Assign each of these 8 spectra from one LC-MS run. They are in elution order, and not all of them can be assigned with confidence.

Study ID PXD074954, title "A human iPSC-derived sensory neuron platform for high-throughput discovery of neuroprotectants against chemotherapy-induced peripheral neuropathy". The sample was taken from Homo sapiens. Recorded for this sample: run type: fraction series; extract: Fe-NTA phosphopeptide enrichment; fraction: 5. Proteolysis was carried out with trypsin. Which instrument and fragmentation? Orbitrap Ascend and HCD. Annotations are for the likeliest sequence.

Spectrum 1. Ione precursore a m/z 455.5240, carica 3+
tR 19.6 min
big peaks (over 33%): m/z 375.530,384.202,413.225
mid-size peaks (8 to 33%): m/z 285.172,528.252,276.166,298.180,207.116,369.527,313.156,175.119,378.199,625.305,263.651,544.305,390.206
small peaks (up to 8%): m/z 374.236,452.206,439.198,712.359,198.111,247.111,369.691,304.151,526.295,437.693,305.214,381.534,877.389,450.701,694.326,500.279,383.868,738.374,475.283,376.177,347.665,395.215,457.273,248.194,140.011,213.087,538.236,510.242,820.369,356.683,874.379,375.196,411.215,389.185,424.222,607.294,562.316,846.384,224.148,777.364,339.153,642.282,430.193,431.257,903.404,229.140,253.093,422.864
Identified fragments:
175.119 → y1 +R
276.166 → y2 +T
413.225 → y3 +H
207.116 → y3++
528.252 → y4 +D
625.305 → y5 +P
313.156 → y5++
395.215 → y3-H2O
198.111 → y3-H2O++
510.242 → y4-H2O
607.294 → y5-H2O
304.151 → y5-H2O++
694.326 → y6-H3PO4
347.665 → y6-H3PO4++
475.283 → b2-H3PO4
642.282 → b3-H3PO4
422.864 → parent-H3PO4+++
305.214 → intact tag
Peptide call: [+304.2071]-S[+79.9663]TS[+79.9663]PDHTR
Conf.: 60%
Next best: [+304.2071]-ST[+79.9663]S[+79.9663]PDHTR - 40%
The fragments leave the site open.
From protein: A-kinase anchor protein 17A (AKAP17A, Q02040)
Species: Homo sapiens
Observed mass: 1363.550 Da

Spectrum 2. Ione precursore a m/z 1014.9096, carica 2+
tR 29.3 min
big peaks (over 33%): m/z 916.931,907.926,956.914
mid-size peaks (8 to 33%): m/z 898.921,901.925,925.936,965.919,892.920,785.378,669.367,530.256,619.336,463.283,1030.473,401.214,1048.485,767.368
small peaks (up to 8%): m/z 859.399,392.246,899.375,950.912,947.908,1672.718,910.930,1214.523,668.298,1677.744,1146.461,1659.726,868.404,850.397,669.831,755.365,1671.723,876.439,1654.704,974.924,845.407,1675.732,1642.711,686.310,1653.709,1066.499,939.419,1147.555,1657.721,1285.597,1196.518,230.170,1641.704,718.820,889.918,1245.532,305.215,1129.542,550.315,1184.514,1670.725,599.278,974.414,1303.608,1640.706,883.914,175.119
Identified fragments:
401.214 → y3 +REP
530.256 → y4 +E
392.246 → b1 +[+304.2071]-S
463.283 → b2 +A
550.315 → b3 +S
974.414 → b7
1146.461 → b9 +GD
1245.532 → b10 +V
599.278 → y5-H3PO4
686.310 → y6-H3PO4
785.378 → y7-H3PO4
1214.523 → y12-H3PO4
619.336 → b4-H3PO4
876.439 → b7-H3PO4
1048.485 → b9-H3PO4
1147.555 → b10-H3PO4
965.919 → parent-H3PO4++
305.215 → intact tag
Peptide call: [+304.2071]-SASS[+79.9663]GAEGDVSS[+79.9663]EREP
Conf.: 80%
Next best: [+304.2071]-SASS[+79.9663]GAEGDVS[+79.9663]SEREP - 15%
The fragments leave the site open.
From protein: D-aminoacyl-tRNA deacylase 1 (DTD1, Q8TEA8)
Species: Homo sapiens
Observed mass: 2027.805 Da

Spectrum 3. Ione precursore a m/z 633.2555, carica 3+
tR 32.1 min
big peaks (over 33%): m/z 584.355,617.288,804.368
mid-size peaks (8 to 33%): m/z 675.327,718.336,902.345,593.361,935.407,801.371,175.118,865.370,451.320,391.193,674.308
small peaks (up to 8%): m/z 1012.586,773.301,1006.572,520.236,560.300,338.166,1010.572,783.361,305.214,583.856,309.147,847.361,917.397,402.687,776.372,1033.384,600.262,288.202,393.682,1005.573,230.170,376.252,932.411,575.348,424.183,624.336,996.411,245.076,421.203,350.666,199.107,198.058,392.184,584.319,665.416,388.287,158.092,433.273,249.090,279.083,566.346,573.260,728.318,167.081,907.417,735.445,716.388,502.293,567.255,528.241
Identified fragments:
175.118 → y1 +R
391.193 → y3 +SE
520.236 → y4 +E
617.288 → y5 +P
309.147 → y5++
718.336 → y6 +T
865.370 → y7 +M[+15.9949]
996.411 → y8 +M
376.252 → b1 +[+304.2071]-A
773.301 → b4 +S[+79.9663]DD
902.345 → b5 +E
1033.384 → b6 +M
158.092 → y1-NH3
600.262 → y5-NH3
350.666 → y6-H2O++
801.371 → y7-CH4SO
847.361 → y7-H2O
424.183 → y7-H2O++
932.411 → y8-CH4SO
560.300 → b3-H3PO4
675.327 → b4-H3PO4
804.368 → b5-H3PO4
935.407 → b6-H3PO4
199.107 → internal TP
245.076 → internal DE
249.090 → internal M[+15.9949]T
279.083 → internal MM[+15.9949]
305.214 → intact tag
Peptide call: [+304.2071]-AS[+79.9663]DDEMM[+15.9949]TPESER
Conf.: 99%
Intensity explained: 53%
From protein: Zinc finger and BTB domain-containing protein 18 (ZBTB18, Q99592)
Species: Homo sapiens
Observed mass: 1896.745 Da

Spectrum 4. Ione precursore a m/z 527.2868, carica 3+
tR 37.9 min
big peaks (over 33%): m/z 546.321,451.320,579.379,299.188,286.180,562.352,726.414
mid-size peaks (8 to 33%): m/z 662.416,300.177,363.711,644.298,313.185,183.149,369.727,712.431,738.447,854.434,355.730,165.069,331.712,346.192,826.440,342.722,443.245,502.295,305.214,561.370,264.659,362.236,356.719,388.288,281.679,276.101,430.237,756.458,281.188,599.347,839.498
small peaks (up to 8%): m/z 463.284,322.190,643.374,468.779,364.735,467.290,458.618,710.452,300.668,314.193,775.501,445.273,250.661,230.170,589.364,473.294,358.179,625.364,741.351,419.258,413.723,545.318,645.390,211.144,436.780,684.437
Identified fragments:
451.320 → y1 +K[+304.2071]
579.379 → y2 +Q
726.414 → y3 +M[+15.9949]
363.711 → y3++
839.498 → y4 +L
468.779 → y5++ +P
362.236 → b1 +[+304.2071]-G
463.284 → b2 +T
644.298 → b3 +T[+79.9663]
741.351 → b4 +P
854.434 → b5 +L
561.370 → y2-H2O
562.352 → y2-NH3
281.679 → y2-NH3++
662.416 → y3-CH4SO
331.712 → y3-CH4SO++
775.501 → y4-CH4SO
436.780 → y5-CH4SO++
445.273 → b2-H2O
546.321 → b3-H3PO4
643.374 → b4-H3PO4
756.458 → b5-H3PO4
826.440 → a5
183.149 → internal PL-CO
211.144 → internal PL
276.101 → internal M[+15.9949]Q
358.179 → internal PLM[+15.9949]
305.214 → intact tag
Peptide call: [+304.2071]-GTT[+79.9663]PLM[+15.9949]QK[+304.2071]
Conf.: 90%
Next best: [+304.2071]-GT[+79.9663]TPLM[+15.9949]QK[+304.2071] - 5%
The fragments leave the site open.
Intensity explained: 57%
From protein: Isoform 1AC of Catenin delta-1 (CTNND1, O60716-3)
Species: Homo sapiens
Observed mass: 1578.839 Da

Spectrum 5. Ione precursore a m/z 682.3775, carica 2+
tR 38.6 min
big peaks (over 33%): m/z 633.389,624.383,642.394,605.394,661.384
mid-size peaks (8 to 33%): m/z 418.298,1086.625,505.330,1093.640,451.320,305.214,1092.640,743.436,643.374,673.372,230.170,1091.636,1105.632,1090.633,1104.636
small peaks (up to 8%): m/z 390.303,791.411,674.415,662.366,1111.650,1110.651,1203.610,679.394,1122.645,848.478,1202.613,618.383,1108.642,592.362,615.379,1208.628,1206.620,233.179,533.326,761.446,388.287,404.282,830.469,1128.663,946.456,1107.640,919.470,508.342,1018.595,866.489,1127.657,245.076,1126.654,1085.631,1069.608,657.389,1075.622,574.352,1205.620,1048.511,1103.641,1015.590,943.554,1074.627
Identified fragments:
451.320 → y1 +K[+304.2071]
508.342 → y2 +G
605.394 → y3 +P
946.456 → y6 +SSS[+79.9663]
418.298 → b1 +[+304.2071]-L
505.330 → b2 +S
592.362 → b3 +S
674.415 → y4-H3PO4
761.446 → y5-H3PO4
848.478 → y6-H3PO4
574.352 → b3-H2O
661.384 → b4-H3PO4
390.303 → a1
633.389 → parent-H3PO4++
673.372 → parent-H2O++
305.214 → intact tag
Peptide call: [+304.2071]-LSSS[+79.9663]PGK[+304.2071]
Conf.: 99%
Intensity explained: 45%
From protein: Activated CDC42 kinase 1 (TNK2, Q07912)
Species: Homo sapiens
Observed mass: 1362.740 Da

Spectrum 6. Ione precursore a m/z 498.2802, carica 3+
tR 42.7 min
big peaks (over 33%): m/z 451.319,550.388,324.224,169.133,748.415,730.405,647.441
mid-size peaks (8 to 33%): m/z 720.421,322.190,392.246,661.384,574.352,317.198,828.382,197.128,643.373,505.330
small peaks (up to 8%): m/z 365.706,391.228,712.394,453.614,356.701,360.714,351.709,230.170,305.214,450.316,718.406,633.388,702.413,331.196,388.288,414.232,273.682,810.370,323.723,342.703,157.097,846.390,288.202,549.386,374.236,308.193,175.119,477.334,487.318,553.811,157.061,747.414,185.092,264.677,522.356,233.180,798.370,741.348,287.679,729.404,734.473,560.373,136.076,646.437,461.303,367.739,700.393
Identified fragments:
451.319 → y1 +K[+304.2071]
550.388 → y2 +V
647.441 → y3 +P
324.224 → y3++
734.473 → y4 +S
367.739 → y4++
392.246 → b1 +[+304.2071]-S
505.330 → b2 +L
846.390 → b5 +S[+79.9663]SS
487.318 → b2-H2O
574.352 → b3-H3PO4
661.384 → b4-H3PO4
741.348 → b4-H2O
748.415 → b5-H3PO4
828.382 → b5-H2O
477.334 → a2
157.097 → internal SP-CO
169.133 → internal PV-CO
185.092 → internal SP
197.128 → internal PV
305.214 → intact tag
Peptide call: [+304.2071]-SLS[+79.9663]SSPVK[+304.2071]
Conf.: 98%
Intensity explained: 67%
From protein: Cdc42 effector protein 4 (CDC42EP4, Q9H3Q1)
Species: Homo sapiens
Observed mass: 1491.819 Da

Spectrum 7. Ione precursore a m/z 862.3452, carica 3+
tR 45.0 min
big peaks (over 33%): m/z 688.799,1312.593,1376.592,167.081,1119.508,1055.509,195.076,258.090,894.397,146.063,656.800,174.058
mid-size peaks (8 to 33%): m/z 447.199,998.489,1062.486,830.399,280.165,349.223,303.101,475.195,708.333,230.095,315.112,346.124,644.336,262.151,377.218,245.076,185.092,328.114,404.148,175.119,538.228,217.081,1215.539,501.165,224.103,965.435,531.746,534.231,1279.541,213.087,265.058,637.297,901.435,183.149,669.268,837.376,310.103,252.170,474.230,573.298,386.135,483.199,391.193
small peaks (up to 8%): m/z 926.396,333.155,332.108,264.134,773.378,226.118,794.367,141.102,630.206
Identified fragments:
175.119 → y1 +R
262.151 → y2 +S
391.193 → y3 +E
538.228 → y4 +M[+15.9949]
637.297 → y5 +V
708.333 → y6 +A
837.376 → y7 +E
894.397 → y8 +G
965.435 → y9 +A
1062.486 → y10 +P
531.746 → y10++
1119.508 → y11 +G
1279.541 → y12 +C[+57.0215]
1376.592 → y13 +P
688.799 → y13++
174.058 → b1 +[+42.0106]-M
303.101 → b2 +E
404.148 → b3 +T
474.230 → y4-CH4SO
573.298 → y5-CH4SO
644.336 → y6-CH4SO
773.378 → y7-CH4SO
830.399 → y8-CH4SO
901.435 → y9-CH4SO
998.489 → y10-CH4SO
1055.509 → y11-CH4SO
1215.539 → y12-CH4SO
1312.593 → y13-CH4SO
656.800 → y13-CH4SO++
386.135 → b3-H2O
501.165 → b4-H2O
630.206 → b5-H2O
146.063 → a1
167.081 → internal PS-H2O
185.092 → internal PS
217.081 → internal TD
226.118 → internal GPA
230.095 → internal PC[+57.0215]-CO
245.076 → internal DE
258.090 → internal PC[+57.0215]
265.058 → internal S[+79.9663]P
315.112 → internal PC[+57.0215]G
328.114 → internal ETD-H2O
346.124 → internal ETD
483.199 → internal PC[+57.0215]GPA
Peptide call: [+42.0106]-METDES[+79.9663]PSPLPC[+57.0215]GPAGEAVM[+15.9949]ESR
Conf.: 50%
Next best: [+42.0106]-METDESPS[+79.9663]PLPC[+57.0215]GPAGEAVM[+15.9949]ESR - 45%
The fragments leave the site open.
From protein: Microprocessor complex subunit DGCR8 (DGCR8, Q8WYQ5)
Species: Homo sapiens
Observed mass: 2584.014 Da

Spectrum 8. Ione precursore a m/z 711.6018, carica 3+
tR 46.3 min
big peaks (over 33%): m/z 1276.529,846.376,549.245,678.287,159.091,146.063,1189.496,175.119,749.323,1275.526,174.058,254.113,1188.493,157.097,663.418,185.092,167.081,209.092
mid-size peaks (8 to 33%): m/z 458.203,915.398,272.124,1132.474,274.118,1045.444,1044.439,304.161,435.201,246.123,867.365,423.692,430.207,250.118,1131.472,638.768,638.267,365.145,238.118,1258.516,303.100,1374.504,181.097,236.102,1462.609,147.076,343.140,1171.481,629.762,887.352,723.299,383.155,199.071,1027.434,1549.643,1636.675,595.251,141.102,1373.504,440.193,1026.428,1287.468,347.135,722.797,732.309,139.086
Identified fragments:
175.119 → y1 +R
304.161 → y2 +E
435.201 → y3 +M
549.245 → y4 +N
678.287 → y5 +E
749.323 → y6 +A
846.376 → y7 +P
423.692 → y7++
1373.504 → y12
174.058 → b1 +[+42.0106]-M
303.100 → b2 +E
915.398 → y8-H3PO4
458.203 → y8-H3PO4++
1044.439 → y9-H3PO4
1131.472 → y10-H3PO4
1188.493 → y11-H3PO4
1275.526 → y12-H3PO4
638.267 → y12-H3PO4++
146.063 → a1
157.097 → internal PS-CO
167.081 → internal PS-H2O
185.092 → internal PS
246.123 → internal SW-CO
254.113 → internal PSS-H2O
272.124 → internal PSS
274.118 → internal SW
159.091 → W immonium
638.768 → y12-H3PO4++ M+1
1045.444 → y9-H3PO4 M+1
1374.504 → y12 M+1
Peptide call: [+42.0106]-MEPSSWSGSES[+79.9663]PAENMER
Conf.: 98%
Intensity explained: 66%
From protein: Transcriptional enhancer factor TEF-1 (TEAD1, P28347)
Species: Homo sapiens
Observed mass: 2131.784 Da